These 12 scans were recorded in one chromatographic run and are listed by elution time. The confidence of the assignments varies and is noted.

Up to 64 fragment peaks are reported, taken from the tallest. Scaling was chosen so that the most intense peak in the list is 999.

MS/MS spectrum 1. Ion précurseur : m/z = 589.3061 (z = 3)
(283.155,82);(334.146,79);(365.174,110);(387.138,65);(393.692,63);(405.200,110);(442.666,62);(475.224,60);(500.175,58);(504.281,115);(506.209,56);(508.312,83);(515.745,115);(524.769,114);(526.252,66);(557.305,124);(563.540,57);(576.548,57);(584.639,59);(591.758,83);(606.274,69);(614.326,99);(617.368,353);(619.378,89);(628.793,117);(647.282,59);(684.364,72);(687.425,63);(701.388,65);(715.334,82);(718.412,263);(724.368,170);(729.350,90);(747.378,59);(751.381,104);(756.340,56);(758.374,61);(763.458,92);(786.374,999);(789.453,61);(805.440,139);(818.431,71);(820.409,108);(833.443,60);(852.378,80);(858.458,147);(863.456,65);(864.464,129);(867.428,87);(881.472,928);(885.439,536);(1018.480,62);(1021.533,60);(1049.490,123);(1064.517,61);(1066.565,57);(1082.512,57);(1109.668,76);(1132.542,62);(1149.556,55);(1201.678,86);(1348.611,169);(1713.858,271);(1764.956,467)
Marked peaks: 786.374 [b7] | 881.472 [y7] | 885.439 [b8] | 617.368 [y5] | 718.412 [y6] | 557.305 [b4] | 515.745 [b9-H2O^2+] | 504.281 [y4] | 365.174 [b6^2+] | 614.326 [b5] | 729.350 [b6] | 867.428 [b8-H2O] | 701.388 [y6-NH3] | 863.456 [y7-H2O] | 393.692 [b7^2+] | 1132.542 [b10-NH3] | 1149.556 [b10]
Likeliest peptide: [Carbamidomethyl]-LRTEGDGVYTLNDKK
Est. probability: 0.50
Also possible: LRTE[Carbamidomethyl]GDGVYTLNDKK, probability 0.20
Measured neutral mass: 1764.896 Da

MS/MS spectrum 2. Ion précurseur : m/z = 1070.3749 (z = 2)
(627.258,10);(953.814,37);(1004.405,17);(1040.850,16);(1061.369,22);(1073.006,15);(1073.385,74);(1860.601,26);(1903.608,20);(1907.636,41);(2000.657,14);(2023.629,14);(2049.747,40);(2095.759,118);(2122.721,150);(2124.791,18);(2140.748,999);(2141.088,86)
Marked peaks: 1061.369 [prec-H2O^2+] | 1903.608 [y15] | 2023.629 [y16-NH3] | 627.258 [b5]
Likeliest peptide: VHTEC[Carbamidomethyl]C[Carbamidomethyl]HGDLLEC[Carbamidomethyl]ADDR with an iron(III) ion in place of three protons (+52.911 Da); the site is not settled
Est. probability: 0.40
Also possible: none
Measured neutral mass: 2138.735 Da

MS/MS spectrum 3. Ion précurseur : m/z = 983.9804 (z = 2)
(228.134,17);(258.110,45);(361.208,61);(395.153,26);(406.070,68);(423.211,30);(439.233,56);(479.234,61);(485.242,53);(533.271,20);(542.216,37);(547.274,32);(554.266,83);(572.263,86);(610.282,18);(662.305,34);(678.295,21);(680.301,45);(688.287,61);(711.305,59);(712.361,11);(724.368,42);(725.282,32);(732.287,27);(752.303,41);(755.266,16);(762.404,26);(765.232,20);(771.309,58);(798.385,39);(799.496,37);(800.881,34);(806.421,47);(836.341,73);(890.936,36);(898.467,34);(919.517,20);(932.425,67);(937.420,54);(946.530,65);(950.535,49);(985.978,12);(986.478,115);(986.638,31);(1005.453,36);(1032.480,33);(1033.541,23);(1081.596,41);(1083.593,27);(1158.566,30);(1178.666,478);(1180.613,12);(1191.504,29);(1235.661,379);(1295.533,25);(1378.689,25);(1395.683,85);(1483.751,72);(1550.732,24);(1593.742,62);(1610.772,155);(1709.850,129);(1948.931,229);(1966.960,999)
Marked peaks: 1966.960 [prec] | 1235.661 [y12] | 1610.772 [y15] | 1709.850 [y16] | 572.263 [b5] | 1395.683 [y13] | 554.266 [b5-H2O] | 1593.742 [y15-NH3] | 771.309 [b7-H2O] | 485.242 [b4] | 258.110 [b2] | 1081.596 [y10] | 1191.504 [b11-H2O] | 732.287 [b6] | 1378.689 [y13-NH3] | 1550.732 [b14]
Likeliest peptide: EQVQSC[Carbamidomethyl]GPPPELLN[Deamidated]GNVK
Est. probability: 0.35
Also possible: EQVQSC[Carbamidomethyl]GPPPELLNGN[Deamidated]VK, probability 0.25
Measured neutral mass: 1965.946 Da

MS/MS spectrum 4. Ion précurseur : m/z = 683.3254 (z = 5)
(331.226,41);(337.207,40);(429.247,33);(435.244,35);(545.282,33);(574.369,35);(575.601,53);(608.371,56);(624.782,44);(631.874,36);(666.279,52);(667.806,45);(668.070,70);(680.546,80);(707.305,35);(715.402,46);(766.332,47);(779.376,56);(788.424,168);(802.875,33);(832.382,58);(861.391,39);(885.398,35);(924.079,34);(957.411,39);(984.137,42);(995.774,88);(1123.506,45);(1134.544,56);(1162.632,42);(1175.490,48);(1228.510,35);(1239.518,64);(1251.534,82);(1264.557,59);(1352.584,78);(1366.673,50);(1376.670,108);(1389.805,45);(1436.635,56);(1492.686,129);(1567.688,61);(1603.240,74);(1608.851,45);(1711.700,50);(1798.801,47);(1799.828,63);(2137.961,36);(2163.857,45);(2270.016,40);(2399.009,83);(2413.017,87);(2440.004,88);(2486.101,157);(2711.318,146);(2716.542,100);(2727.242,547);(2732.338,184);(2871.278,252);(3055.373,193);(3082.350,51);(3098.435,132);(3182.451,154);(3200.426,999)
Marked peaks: none
Likeliest peptide: no confident match
Measured neutral mass: 3411.591 Da

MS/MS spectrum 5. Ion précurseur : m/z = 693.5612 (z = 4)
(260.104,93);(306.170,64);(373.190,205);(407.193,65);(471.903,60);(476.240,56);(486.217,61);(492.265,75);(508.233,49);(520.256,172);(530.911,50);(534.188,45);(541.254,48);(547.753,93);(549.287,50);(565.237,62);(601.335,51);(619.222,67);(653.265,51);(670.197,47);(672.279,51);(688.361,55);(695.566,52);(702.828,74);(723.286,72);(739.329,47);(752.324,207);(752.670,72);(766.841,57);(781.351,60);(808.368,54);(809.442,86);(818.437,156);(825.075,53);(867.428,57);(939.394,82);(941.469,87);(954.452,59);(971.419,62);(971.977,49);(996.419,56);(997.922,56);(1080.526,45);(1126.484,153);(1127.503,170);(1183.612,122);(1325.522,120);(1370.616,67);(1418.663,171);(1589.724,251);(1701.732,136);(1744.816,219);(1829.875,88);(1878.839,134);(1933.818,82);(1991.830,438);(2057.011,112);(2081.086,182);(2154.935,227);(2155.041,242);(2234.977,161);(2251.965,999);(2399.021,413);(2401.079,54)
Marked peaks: 2251.965 [y19] | 1991.830 [y17] | 2399.021 [y20] | 1589.724 [y13] | 2154.935 [y18] | 373.190 [b3] | 520.256 [b4] | 1126.484 [y19^2+] | 260.104 [b2] | 939.394 [y15^2+] | 492.265 [a4] | 971.419 [y7] | 486.217 [y7^2+] | 766.841 [y12^2+] | 996.419 [y17^2+] | 808.368 [y6]
Likeliest peptide: C[Carbamidomethyl]VLFPYGGC[Carbamidomethyl]QGN[Deamidated]GNKFYSEKEC[Carbamidomethyl]R
Est. probability: 0.70
Also possible: C[Carbamidomethyl]VLFPYGGC[Carbamidomethyl]QGNGN[Deamidated]KFYSEKEC[Carbamidomethyl]R, probability 0.15
Source protein: Protein AMBP (AMBP, P02760) | Measured neutral mass: 2770.216 Da

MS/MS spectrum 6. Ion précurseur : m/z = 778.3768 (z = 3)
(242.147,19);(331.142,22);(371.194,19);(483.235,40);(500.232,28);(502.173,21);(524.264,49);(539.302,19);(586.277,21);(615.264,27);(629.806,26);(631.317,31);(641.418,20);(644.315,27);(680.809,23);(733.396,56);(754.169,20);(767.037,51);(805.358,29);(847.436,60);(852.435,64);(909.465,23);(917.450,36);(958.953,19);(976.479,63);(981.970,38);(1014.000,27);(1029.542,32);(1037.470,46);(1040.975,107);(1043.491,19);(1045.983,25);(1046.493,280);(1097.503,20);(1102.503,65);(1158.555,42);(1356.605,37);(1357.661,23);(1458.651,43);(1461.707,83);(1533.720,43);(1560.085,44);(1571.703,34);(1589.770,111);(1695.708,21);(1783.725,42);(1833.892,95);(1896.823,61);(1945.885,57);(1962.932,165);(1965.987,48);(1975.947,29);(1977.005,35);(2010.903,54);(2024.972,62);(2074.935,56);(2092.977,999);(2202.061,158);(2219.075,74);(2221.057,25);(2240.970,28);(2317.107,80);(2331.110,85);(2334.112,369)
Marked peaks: 1046.493 [y17^2+] | 1962.932 [y16] | 2202.061 [y18-H2O] | 1589.770 [y13] | 1833.892 [y15] | 1461.707 [y12] | 976.479 [y8] | 847.436 [y7] | 1945.885 [y16-NH3] | 2074.935 [y17-NH3] | 733.396 [y6] | 524.264 [y9^2+] | 1037.470 [y17-H2O^2+] | 1158.555 [y10-H2O] | 981.970 [y16^2+] | 917.450 [y15^2+] | 500.232 [b4] | 1357.661 [b11] | 371.194 [b3] | 242.147 [b2]
Likeliest peptide: LQEEMLQREEAENT[Dehydrated]LQSFR
Est. probability: 0.50
Also possible: LQEEMLQREEAENTLQS[Dehydrated]FR, probability 0.35
Source protein: Vimentin (VIM, P08670) | Measured neutral mass: 2332.109 Da

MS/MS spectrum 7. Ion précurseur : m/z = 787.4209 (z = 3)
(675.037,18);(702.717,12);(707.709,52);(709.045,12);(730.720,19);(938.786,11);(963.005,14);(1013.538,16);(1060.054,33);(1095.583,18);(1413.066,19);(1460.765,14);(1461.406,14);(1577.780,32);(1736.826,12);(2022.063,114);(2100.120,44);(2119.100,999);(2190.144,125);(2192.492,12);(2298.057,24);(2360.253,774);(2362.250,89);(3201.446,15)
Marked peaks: 2119.100 [y20] | 2360.253 [prec] | 2190.144 [y21] | 2022.063 [y19] | 1060.054 [y20^2+] | 730.720 [y21^3+] | 1095.583 [y21^2+] | 963.005 [y18^2+]
Likeliest peptide: VAAPPSGGPGFLSIERPDSRPPR
Est. probability: 0.60
Also possible: none
Measured neutral mass: 2359.241 Da

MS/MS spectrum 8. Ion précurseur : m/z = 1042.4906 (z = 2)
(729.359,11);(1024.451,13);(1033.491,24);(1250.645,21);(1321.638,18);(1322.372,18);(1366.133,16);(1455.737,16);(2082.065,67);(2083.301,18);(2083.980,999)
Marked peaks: 2083.980 [prec] | 1033.491 [prec-H2O^2+] | 1321.638 [y11]
Likeliest peptide: ETFTFHADIC[Carbamidomethyl]TLSEKER
Est. probability: 0.60
Also possible: none
Measured neutral mass: 2082.967 Da

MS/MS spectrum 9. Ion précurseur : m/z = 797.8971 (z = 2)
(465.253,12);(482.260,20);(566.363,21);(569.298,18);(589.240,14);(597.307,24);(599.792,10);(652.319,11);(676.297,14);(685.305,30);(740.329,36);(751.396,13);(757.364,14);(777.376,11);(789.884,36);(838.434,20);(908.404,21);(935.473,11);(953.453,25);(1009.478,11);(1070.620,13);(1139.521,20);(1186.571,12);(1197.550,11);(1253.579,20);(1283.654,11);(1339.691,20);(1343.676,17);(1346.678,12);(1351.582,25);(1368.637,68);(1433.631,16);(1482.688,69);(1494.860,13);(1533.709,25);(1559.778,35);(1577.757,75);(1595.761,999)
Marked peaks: 740.329 [b6-NH3] | 953.453 [y9] | 1351.582 [y12-NH3] | 1139.521 [y10] | 482.260 [y4] | 838.434 [y8] | 1253.579 [y11] | 569.298 [y5] | 676.297 [y12-NH3^2+] | 757.364 [b6] | 751.396 [y7] | 1197.550 [b11-NH3] | 652.319 [y6] | 1009.478 [b9-NH3]
Likeliest peptide: LLDNWDSVT[Dehydrated]STFSK
Est. probability: 0.35
Also possible: none
Measured neutral mass: 1593.780 Da

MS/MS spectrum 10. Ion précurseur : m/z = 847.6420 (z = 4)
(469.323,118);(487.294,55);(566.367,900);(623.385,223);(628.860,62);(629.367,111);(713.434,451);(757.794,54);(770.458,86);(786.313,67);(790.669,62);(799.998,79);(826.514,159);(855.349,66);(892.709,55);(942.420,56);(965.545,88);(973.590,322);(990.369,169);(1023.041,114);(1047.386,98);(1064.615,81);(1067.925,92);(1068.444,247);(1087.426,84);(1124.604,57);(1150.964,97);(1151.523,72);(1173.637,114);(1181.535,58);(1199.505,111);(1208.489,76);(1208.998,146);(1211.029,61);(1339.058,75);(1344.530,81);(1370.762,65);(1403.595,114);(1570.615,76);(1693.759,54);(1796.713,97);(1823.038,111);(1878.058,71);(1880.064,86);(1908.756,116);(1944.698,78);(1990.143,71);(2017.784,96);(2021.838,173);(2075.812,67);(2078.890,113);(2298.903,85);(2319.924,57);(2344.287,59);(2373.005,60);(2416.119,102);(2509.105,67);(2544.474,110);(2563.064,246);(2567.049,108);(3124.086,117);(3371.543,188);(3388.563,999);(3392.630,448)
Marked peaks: 566.367 [y5] | 713.434 [y6] | 973.590 [y8] | 990.369 [b8] | 826.514 [y7] | 2017.784 [b17] | 2298.903 [b21-NH3] | 1087.426 [b9] | 1344.530 [b11] | 1370.762 [y13] | 487.294 [y8^2+]
Likeliest peptide: SC[Carbamidomethyl]DKTHTC[Carbamidomethyl]PPC[Carbamidomethyl]PAPELLGGPSVFLFPPKPK with an iron(III) ion in place of three protons (+52.911 Da); the site is not settled
Est. probability: 0.40
Also possible: none
Measured neutral mass: 3386.539 Da

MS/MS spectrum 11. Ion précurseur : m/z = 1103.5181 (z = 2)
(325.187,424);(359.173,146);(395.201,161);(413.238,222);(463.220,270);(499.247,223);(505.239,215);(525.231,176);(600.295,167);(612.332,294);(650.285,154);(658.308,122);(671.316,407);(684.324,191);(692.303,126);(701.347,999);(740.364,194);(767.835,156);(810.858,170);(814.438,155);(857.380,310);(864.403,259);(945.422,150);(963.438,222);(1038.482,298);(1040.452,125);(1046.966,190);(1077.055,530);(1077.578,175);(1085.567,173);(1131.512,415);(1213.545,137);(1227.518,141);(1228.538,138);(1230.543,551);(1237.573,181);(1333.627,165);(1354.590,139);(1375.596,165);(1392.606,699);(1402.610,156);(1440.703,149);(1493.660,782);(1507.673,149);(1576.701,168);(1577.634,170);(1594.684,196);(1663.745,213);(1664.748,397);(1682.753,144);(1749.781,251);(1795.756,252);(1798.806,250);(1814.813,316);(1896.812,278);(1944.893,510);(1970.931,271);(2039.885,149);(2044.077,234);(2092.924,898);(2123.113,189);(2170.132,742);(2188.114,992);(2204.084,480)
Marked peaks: 2092.924 [y20] | 1392.606 [y13-NH3] | 1944.893 [b19] | 1046.966 [y20^2+] | 767.835 [y15-NH3^2+]
Likeliest peptide: LN[Deamidated]PSQNAAGTSRSESPVC[Carbamidomethyl]SSR
Est. probability: 0.10
Also possible: LNPSQNAAGTSRSESPVC[Carbamidomethyl]SSR at M+1, probability 0.10; LNPSQN[Deamidated]AAGTSRSESPVC[Carbamidomethyl]SSR, probability 0.05; LNPSQ[Deamidated]NAAGTSRSESPVC[Carbamidomethyl]SSR, probability 0.05
Measured neutral mass: 2205.022 Da

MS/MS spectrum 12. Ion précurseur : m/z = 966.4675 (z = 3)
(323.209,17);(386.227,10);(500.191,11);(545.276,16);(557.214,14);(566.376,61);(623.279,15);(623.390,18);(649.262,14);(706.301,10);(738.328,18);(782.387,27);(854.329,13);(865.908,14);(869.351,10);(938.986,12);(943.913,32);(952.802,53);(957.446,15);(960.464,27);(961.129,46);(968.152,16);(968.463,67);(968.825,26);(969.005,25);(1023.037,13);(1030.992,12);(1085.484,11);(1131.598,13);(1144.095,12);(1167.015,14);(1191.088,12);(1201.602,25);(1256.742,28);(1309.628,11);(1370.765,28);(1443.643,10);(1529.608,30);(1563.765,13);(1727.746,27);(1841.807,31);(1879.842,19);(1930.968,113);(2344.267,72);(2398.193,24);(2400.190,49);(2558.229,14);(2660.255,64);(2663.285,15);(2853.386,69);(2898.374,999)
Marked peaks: 566.376 [y5] | 1370.765 [y13] | 1256.742 [y11] | 960.464 [prec-H2O^3+] | 2398.193 [y22] | 2558.229 [y23] | 854.329 [b7] | 1191.088 [y22-NH3^2+] | 500.191 [b4]
Likeliest peptide: THTC[Carbamidomethyl]PPC[Carbamidomethyl]PAPELLGGPSVFLFPPKPK and an iron(III) ion in place of three protons (+52.911 Da), position not fixed by the fragments
Est. probability: 0.40
Also possible: none
Measured neutral mass: 2896.381 Da

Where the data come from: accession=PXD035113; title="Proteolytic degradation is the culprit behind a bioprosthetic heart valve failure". Origin (species): Homo sapiens. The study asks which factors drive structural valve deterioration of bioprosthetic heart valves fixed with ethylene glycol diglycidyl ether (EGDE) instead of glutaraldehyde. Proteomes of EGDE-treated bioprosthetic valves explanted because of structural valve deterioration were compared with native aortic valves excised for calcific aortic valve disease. Digestion: trypsin. MS used: maXis.